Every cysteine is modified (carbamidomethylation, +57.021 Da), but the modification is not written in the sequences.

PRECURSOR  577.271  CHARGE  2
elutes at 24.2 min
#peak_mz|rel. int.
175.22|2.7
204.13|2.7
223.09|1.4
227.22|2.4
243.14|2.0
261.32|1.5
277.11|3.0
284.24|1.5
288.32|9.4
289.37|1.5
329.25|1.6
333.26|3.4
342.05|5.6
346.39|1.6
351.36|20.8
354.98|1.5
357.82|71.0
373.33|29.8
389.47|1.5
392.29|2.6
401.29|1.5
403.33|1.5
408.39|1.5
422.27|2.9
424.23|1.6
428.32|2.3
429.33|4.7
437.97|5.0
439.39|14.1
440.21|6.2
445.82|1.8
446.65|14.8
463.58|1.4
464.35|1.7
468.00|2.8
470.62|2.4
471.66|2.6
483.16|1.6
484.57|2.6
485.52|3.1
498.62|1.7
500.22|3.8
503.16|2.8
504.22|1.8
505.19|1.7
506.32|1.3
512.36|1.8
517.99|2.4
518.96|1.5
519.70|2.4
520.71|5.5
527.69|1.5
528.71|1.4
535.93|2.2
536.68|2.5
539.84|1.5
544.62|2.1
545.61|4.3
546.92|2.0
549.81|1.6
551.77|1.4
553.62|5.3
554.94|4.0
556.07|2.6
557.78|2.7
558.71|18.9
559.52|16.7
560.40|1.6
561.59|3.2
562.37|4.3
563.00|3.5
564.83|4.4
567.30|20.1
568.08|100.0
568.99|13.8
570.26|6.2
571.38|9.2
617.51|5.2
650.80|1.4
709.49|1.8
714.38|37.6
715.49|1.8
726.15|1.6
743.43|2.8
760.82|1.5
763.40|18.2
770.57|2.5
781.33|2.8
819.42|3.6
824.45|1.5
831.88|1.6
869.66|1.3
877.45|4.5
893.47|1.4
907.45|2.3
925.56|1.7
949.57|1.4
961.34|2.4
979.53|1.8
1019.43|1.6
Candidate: EFYPPM(+15.99)PTR (99%)
Modified residues: oxidation on M6
Formula: C53H76N12O15S
Monoisotopic mass: 1152.5274 Da
Explained intensity: 47%
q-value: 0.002
Measured neutral mass: 1152.527 Da
Annotation: prec-H2O 2+ (568.08), y6 2+ (357.82), y6 (714.38), y3 (373.33), b6-H2O (763.40), y7 2+ (439.39), y7 (877.45), b2 (277.11), b3-H2O (422.27), b6 (781.33), y1 (175.22), y6 isotope (715.49)

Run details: Conditions of this sample: organism: Glycine max. Enzyme used for proteolysis: trypsin. Instrument for these spectra: LTQ Orbitrap. The fragment scans are low resolution (about ±0.5 m/z).